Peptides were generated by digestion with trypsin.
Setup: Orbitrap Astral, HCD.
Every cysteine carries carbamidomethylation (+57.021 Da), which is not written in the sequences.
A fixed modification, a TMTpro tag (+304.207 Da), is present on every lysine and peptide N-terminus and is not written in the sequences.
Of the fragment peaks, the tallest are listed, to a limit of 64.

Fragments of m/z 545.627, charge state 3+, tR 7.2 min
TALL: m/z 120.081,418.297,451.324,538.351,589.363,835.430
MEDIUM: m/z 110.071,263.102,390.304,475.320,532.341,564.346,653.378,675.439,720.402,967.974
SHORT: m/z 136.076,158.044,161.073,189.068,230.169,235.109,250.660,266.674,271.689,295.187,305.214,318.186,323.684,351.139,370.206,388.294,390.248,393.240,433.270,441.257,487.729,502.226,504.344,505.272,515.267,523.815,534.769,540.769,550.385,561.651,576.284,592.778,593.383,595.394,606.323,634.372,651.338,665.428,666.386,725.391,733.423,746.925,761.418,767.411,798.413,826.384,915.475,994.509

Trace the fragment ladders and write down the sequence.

Precursor m/z 545.627 at 3+ works out to 1633.859 Da neutral mass.

The y ladder begins at 19.018 (water plus a proton) and is read from the C-terminus:
y1 451.324: +432.306 = K(+304.21)
y2 538.351: +87.027 = S
y3 653.378: +115.027 = D
y5 915.475: +262.097 = a gap consistent with D + F, or M + M
Going from the last y ion to the whole peptide (MH+): 719.39 = a gap of unknown composition

Here is the b series, read from the N-terminus and starting from a proton (1.007):
b1 418.297: +417.290 = L/I with the terminal +304.21
b2 475.320: +57.023 = G
b3 532.341: +57.021 = G
b4 589.363: +57.022 = G
b5 720.402: +131.039 = M
b6 835.430: +115.028 = D

The complement of y 653.378 lies 147.07 from b 835.430: F

The peptide in the match is LGGGMDFDSK, at 1633.863 Da by calculation. The steps do not tell L from I, so the letters chosen there are not shown by the ladders.

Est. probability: 99%
Ions assigned:
120.081  immonium F
161.073  internal GM-CO
189.068  internal GM
235.109  internal DF-CO
263.102  internal DF
305.214  tag ion
318.186  y3-H2O++
390.304  a1+
418.297  b1+
451.324  y1+
475.320  b2+
504.344  a3+
532.341  b3+
538.351  y2+
589.363  b4+
653.378  y3+
720.402  b5+
835.430  b6+
915.475  y5+